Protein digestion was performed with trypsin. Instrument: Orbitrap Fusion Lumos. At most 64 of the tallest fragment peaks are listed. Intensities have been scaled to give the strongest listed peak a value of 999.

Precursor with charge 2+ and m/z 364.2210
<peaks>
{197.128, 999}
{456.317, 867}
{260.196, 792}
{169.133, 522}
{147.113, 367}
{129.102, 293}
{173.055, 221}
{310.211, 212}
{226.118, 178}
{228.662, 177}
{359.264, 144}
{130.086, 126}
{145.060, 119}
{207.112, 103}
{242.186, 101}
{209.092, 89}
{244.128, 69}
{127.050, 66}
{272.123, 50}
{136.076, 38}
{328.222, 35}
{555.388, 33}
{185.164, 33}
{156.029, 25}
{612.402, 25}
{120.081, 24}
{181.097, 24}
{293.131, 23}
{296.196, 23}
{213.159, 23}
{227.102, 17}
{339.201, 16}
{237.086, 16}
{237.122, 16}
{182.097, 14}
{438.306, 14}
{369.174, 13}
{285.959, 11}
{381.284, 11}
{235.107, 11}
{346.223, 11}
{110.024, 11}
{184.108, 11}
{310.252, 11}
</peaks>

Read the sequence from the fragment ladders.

The uncharged mass of the precursor at m/z 364.2210 (2+) is 726.427 Da.

y series, read from the C-terminus, starting from water plus a proton (19.018):
y1 147.113: +128.095 = K
y2 260.196: +113.083 = L/I
y3 359.264: +99.068 = V
y4 456.317: +97.053 = P
y5 555.388: +99.071 = V
y6 612.402: +57.014 = G
Beyond the last y ion, up to the whole peptide (MH+): 115.03 = D

b ladder (N-terminus first), start = proton (1.007):
b2 173.055: +172.048 = possibly D + G (order not shown)
b3 272.123: +99.068 = V
b4 369.174: +97.051 = P
From the final b ion to the full peptide (MH+, water subtracted): 340.25 = a stretch that the mass alone does not identify

Peptide: DGVPVIK | calculated mass: 726.428 Da. The masses do not tell L from I, so that choice is not read from the ladders.

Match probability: 99%
Fragment matches: 147.113 is y1; 260.196 is y2; 359.264 is y3; 456.317 is y4; 228.662 is y4 2+; 555.388 is y5; 612.402 is y6; 173.055 is b2; 272.123 is b3; 369.174 is b4; 129.102 is y1-H2O; 130.086 is y1-NH3; 242.186 is y2-H2O; 438.306 is y4-H2O; 145.060 is a2; 244.128 is a3; 169.133 is int(VP-CO); 185.164 is int(VI-CO); 197.128 is int(VP); 213.159 is int(VI); 296.196 is int(VPV); 310.211 is int(PVI)